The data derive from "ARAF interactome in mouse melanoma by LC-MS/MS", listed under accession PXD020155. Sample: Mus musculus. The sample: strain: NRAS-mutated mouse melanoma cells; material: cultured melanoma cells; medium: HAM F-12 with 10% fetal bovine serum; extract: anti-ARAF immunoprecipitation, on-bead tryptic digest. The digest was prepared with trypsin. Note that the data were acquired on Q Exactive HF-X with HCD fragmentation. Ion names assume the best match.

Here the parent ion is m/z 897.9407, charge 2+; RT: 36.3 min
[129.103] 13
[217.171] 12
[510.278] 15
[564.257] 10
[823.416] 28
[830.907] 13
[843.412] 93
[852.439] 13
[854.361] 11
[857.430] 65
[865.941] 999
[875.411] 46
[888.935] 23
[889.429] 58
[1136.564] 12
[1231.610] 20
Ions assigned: 510.278 b6, 564.257 y5, 865.941 p-CH4SO^2, 888.935 p-H2O^2, 889.429 p-NH3^2, 1231.610 b13
Putative peptide: R[+28.0313]GGPGGPPGPLMEQM[+15.9949]GGR, long shot
Neutral mass: 1793.867 Da